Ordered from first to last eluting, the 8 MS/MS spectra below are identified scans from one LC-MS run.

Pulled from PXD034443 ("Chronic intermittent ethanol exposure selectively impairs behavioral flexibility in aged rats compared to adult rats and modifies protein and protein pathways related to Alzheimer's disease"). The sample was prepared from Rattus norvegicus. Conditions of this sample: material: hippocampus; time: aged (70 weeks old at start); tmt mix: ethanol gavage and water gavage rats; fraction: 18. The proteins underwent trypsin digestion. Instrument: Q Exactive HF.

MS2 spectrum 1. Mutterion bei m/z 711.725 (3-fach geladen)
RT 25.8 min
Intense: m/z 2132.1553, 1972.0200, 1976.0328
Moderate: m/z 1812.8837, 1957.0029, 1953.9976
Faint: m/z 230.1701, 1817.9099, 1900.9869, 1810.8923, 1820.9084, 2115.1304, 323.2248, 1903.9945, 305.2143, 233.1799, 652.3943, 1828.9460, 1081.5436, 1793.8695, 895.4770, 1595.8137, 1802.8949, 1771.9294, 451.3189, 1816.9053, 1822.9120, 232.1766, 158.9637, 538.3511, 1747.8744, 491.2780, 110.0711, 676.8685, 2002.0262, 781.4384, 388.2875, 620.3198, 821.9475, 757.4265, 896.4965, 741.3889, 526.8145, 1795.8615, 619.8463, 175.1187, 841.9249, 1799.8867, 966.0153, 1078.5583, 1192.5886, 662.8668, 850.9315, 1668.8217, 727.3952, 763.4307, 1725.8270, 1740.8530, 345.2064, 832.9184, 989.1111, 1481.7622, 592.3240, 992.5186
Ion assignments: 451.3189 -> y1 +K[TMTpro], 538.3511 -> y2 +S, 652.3943 -> y3 +N, 781.4384 -> y4 +E, 895.4770 -> y5 +N, 1081.5436 -> y7 +GE, 757.4265 -> y8(2+) +K[TMTpro], 821.9475 -> y9(2+) +E, 1771.9294 -> y10 +E, 491.2780 -> b2 +[TMTpro]-GE, 620.3198 -> b3 +E, 526.8145 -> b4(2+) +K[TMTpro], 619.8463 -> b6(2+) +GE, 676.8685 -> b7(2+) +N, 1481.7622 -> b8 +E, 741.3889 -> b8(2+), 1595.8137 -> b9 +N, 841.9249 -> b10(2+) +S, 763.4307 -> y4-H2O, 832.9184 -> b10-H2O(2+), 592.3240 -> a3, 305.2143 -> cleaved tag
Peptide: [TMTpro]-GEEK[TMTpro]GENENSK[TMTpro], probability 0.90
PTMs: a TMTpro tag on the N-terminus, a TMTpro tag on K4 and a TMTpro tag on K11
Monoisotopic mass: 2132.1531 Da
Bonds covered: 9 of 10
Stretches of unproven order: G5-E6

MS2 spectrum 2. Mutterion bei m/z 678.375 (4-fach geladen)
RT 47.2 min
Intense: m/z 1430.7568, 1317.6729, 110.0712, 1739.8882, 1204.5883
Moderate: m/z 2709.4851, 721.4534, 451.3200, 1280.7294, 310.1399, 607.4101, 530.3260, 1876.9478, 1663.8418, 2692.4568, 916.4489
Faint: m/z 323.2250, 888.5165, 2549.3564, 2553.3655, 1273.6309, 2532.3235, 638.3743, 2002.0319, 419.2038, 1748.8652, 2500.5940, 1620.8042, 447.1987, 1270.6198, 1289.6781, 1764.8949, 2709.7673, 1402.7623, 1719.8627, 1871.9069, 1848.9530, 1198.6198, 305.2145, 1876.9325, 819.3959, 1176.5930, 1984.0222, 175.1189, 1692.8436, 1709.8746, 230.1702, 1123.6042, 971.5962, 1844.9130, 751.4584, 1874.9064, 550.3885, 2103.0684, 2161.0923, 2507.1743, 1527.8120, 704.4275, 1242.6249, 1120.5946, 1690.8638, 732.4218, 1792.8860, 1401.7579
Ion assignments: 451.3200 -> y1 +K[TMTpro], 550.3885 -> y2 +V, 607.4101 -> y3 +G, 721.4534 -> y4 +N, 971.5962 -> y6 +HL, 1280.7294 -> y9 +PPD, 1204.5883 -> b8, 1317.6729 -> b9 +I, 1430.7568 -> b10 +I, 1527.8120 -> b11 +P, 1739.8882 -> b13 +PD, 1876.9478 -> b14 +H, 2161.0923 -> b17 +LNG, 704.4275 -> y4-NH3, 1123.6042 -> y17-H2O(2+), 1176.5930 -> a8, 1289.6781 -> a9, 1402.7623 -> a10, 1848.9530 -> a14, 310.1399 -> int(PPD), 447.1987 -> int(PPDH), 110.0712 -> imm. H, 305.2145 -> cleaved tag
Peptide: [TMTpro]-AANRDENEIIPPDHLNGVK[TMTpro], probability 0.99
PTMs: a TMTpro tag on the N-terminus and a TMTpro tag on K19
Monoisotopic mass: 2709.4695 Da
Bonds covered: 10 of 18
Stretches of unproven order: A1-E8, P12-D13

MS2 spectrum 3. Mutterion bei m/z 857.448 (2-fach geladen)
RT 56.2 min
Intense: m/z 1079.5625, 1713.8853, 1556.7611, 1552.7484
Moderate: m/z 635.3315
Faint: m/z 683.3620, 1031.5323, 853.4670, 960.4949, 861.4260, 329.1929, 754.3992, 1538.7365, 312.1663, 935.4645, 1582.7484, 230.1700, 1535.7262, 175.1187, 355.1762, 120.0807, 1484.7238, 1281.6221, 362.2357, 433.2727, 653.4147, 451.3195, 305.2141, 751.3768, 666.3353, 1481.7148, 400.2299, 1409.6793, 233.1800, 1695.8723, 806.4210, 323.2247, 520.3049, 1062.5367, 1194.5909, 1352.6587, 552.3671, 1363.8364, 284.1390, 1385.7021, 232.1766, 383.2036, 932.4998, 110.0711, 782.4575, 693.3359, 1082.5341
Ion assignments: 175.1187 -> y1 +R, 329.1929 -> y3 +PG, 400.2299 -> y4 +A, 683.3620 -> y6 +PW, 754.3992 -> y7 +A, 853.4670 -> y8 +V, 1079.5625 -> y10 +PE, 1194.5909 -> y11 +D, 1281.6221 -> y12 +S, 1352.6587 -> y13 +A, 362.2357 -> b1 +[TMTpro]-G, 433.2727 -> b2 +A, 520.3049 -> b3 +S, 635.3315 -> b4 +D, 861.4260 -> b6 +PE, 960.4949 -> b7 +V, 1031.5323 -> b8 +A, 1385.7021 -> b11 +PWA, 312.1663 -> y3-NH3, 383.2036 -> y4-NH3, 666.3353 -> y6-NH3, 1062.5367 -> y10-NH3, 932.4998 -> a7, 1713.8853 -> precursor, 284.1390 -> int(PW), 355.1762 -> int(APW), 305.2141 -> cleaved tag
Peptide: [TMTpro]-GASDPEVAPWAPGR, probability 0.99
PTMs: a TMTpro tag on the N-terminus
Monoisotopic mass: 1712.8807 Da
Bonds covered: 10 of 13
Stretches of unproven order: P5-E6, P9-W10, P12-G13

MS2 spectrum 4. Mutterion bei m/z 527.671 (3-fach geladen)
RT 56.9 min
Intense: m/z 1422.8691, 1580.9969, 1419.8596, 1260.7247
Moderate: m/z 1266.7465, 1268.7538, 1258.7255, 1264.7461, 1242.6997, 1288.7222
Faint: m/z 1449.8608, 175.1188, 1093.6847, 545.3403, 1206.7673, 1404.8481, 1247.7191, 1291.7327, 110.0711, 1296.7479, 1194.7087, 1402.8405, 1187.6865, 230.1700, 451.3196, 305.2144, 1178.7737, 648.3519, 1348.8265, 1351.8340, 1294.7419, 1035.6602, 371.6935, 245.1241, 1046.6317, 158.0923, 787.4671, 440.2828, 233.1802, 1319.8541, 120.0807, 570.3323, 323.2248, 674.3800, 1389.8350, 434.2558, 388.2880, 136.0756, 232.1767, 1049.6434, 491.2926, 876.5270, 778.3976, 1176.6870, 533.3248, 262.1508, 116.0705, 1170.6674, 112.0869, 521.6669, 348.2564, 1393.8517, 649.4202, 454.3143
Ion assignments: 175.1188 -> y1 +R, 262.1508 -> y2 +S, 545.3403 -> y5 +GLL, 674.3800 -> y6 +E, 787.4671 -> y7 +L, 454.3143 -> b3(2+) +[TMTpro]-GK[TMTpro]L, 1093.6847 -> b5 +EG, 1206.7673 -> b6 +L, 1319.8541 -> b7 +L, 158.0923 -> y1-NH3, 245.1241 -> y2-NH3, 1178.7737 -> a6, 521.6669 -> precursor-H2O(3+), 1580.9969 -> precursor, 112.0869 -> imm. R-NH3, 305.2144 -> cleaved tag
Peptide: [TMTpro]-GK[TMTpro]LEGLLSR, probability 0.90
PTMs: a TMTpro tag on the N-terminus and a TMTpro tag on K2
Monoisotopic mass: 1579.9907 Da
Bonds covered: 7 of 8
Stretches of unproven order: G1-K2

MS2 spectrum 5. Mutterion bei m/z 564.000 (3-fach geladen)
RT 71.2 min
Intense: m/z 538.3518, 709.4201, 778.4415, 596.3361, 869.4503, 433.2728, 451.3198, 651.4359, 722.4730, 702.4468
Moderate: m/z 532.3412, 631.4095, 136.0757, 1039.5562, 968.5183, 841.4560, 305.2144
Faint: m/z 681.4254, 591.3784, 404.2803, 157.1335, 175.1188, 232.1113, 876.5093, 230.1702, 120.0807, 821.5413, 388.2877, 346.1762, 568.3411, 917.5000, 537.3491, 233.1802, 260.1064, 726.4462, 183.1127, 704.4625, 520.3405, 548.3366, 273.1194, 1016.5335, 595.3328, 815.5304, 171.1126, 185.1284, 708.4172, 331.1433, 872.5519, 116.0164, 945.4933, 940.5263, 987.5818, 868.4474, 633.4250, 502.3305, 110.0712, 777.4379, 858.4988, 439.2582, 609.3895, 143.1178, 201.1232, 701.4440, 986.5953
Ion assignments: 451.3198 -> y1 +K[TMTpro], 538.3518 -> y2 +S, 651.4359 -> y3 +L, 722.4730 -> y4 +A, 821.5413 -> y5 +V, 433.2728 -> b1 +[TMTpro]-Q, 596.3361 -> b2 +Y, 709.4201 -> b3 +L, 869.4503 -> b4 +C[Carbamidomethyl], 968.5183 -> b5 +V, 1039.5562 -> b6 +A, 520.3405 -> y2-H2O, 633.4250 -> y3-H2O, 704.4625 -> y4-H2O, 568.3411 -> a2, 681.4254 -> a3, 841.4560 -> a4, 940.5263 -> a5, 143.1178 -> int(VA-CO), 157.1335 -> int(AL-CO), 171.1126 -> int(VA), 183.1127 -> int(LS-H2O), 185.1284 -> int(AL), 201.1232 -> int(LS), 232.1113 -> int(C[Carbamidomethyl]V-CO), 260.1064 -> int(C[Carbamidomethyl]V), 331.1433 -> int(C[Carbamidomethyl]VA), 136.0757 -> imm. Y, 305.2144 -> cleaved tag
Peptide: [TMTpro]-QYLC[Carbamidomethyl]VALSK[TMTpro], probability 0.99
PTMs: a TMTpro tag on the N-terminus, carbamidomethylation on C4 and a TMTpro tag on K9
Monoisotopic mass: 1688.9781 Da
Bonds covered: 8 of 8
Stretches of unproven order: none

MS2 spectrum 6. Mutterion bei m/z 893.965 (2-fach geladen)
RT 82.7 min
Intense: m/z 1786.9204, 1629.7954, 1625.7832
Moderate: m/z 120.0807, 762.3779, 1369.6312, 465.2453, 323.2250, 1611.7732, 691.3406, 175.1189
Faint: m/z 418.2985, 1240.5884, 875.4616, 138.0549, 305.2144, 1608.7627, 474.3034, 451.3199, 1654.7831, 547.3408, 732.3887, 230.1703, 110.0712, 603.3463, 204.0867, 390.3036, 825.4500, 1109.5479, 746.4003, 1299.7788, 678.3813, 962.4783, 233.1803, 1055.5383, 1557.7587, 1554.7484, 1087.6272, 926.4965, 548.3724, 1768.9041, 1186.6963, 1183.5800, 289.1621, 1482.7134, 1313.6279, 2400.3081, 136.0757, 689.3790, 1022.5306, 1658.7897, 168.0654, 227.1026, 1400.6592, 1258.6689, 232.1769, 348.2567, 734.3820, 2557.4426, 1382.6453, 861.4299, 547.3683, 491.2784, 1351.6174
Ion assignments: 175.1189 -> y1 +R, 474.3034 -> y4 +SLV, 603.3463 -> y5 +E, 732.3887 -> y6 +E, 861.4299 -> y7 +E, 962.4783 -> y8 +T, 1109.5479 -> y9 +F, 1240.5884 -> y10 +M, 1369.6312 -> y11 +E, 418.2985 -> b1 +[TMTpro]-I, 547.3408 -> b2 +E, 678.3813 -> b3 +M, 825.4500 -> b4 +F, 926.4965 -> b5 +T, 1055.5383 -> b6 +E, 1313.6279 -> b8 +EE, 1400.6592 -> b9 +S, 1351.6174 -> y11-H2O, 1382.6453 -> b9-H2O, 390.3036 -> a1, 1786.9204 -> precursor, 120.0807 -> imm. F, 305.2144 -> cleaved tag
Peptide: [TMTpro]-IEMFTEEESLVR, probability 0.99
PTMs: a TMTpro tag on the N-terminus
Monoisotopic mass: 1785.9143 Da
Bonds covered: 10 of 11
Stretches of unproven order: L10-V11

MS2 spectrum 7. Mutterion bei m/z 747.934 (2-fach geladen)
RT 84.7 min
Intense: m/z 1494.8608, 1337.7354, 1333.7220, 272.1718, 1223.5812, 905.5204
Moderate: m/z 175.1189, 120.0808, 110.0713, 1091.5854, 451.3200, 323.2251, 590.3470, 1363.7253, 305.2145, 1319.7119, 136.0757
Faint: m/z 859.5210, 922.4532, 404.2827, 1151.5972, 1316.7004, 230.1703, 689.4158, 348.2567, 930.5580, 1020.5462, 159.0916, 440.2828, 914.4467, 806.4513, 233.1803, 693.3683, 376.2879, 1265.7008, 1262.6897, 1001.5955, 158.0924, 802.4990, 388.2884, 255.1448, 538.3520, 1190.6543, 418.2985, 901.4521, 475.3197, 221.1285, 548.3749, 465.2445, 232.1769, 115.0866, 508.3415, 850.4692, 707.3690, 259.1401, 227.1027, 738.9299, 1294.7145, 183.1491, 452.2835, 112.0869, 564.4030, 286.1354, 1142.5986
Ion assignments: 175.1189 -> y1 +R, 693.3683 -> y7, 806.4513 -> y8 +L, 905.5204 -> y9 +V, 1020.5462 -> y10 +D, 1091.5854 -> y11 +A, 404.2827 -> b1 +[TMTpro]-V, 475.3197 -> b2 +A, 590.3470 -> b3 +D, 689.4158 -> b4 +V, 802.4990 -> b5 +L, 859.5210 -> b6 +G, 930.5580 -> b7 +A, 1001.5955 -> b8 +A, 158.0924 -> y1-NH3, 259.1401 -> y2-NH3, 376.2879 -> a1, 738.9299 -> precursor-H2O(2+), 1494.8608 -> precursor, 112.0869 -> imm. R-NH3, 120.0808 -> imm. F, 305.2145 -> cleaved tag
Peptide: [TMTpro]-VADVLGAAFATR, probability 0.99
PTMs: a TMTpro tag on the N-terminus
Monoisotopic mass: 1493.8527 Da
Bonds covered: 9 of 11
Stretches of unproven order: F9-T11

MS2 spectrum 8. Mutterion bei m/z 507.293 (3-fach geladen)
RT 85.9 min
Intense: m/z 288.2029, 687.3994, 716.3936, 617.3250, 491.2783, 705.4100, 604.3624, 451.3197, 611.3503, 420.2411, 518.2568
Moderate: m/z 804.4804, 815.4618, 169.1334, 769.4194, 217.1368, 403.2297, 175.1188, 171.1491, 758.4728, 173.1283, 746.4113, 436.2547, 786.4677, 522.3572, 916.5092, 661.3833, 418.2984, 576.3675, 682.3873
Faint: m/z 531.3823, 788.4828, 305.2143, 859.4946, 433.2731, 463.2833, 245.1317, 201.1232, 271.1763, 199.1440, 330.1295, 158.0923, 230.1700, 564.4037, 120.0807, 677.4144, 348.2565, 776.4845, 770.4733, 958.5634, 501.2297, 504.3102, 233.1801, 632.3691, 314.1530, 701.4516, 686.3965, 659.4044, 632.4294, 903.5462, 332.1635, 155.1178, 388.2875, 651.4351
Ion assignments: 175.1188 -> y1 +R, 288.2029 -> y2 +L, 403.2297 -> y3 +D, 518.2568 -> y4 +D, 617.3250 -> y5 +V, 716.3936 -> y6 +V, 815.4618 -> y7 +V, 916.5092 -> y8 +T, 420.2411 -> b1 +[TMTpro]-D, 491.2783 -> b2 +A, 604.3624 -> b3 +L, 705.4100 -> b4 +T, 804.4804 -> b5 +V, 903.5462 -> b6 +V, 158.0923 -> y1-NH3, 271.1763 -> y2-NH3, 501.2297 -> y4-NH3, 687.3994 -> b4-H2O, 786.4677 -> b5-H2O, 463.2833 -> a2, 576.3675 -> a3, 677.4144 -> a4, 776.4845 -> a5, 171.1491 -> int(VV-CO), 173.1283 -> int(TV-CO), 199.1440 -> int(VV), 201.1232 -> int(TV), 330.1295 -> int(VDD), 305.2143 -> cleaved tag
Peptide: [TMTpro]-DALTVVVDDLR, probability 0.99
PTMs: a TMTpro tag on the N-terminus
Monoisotopic mass: 1518.8578 Da
Bonds covered: 10 of 10
Stretches of unproven order: none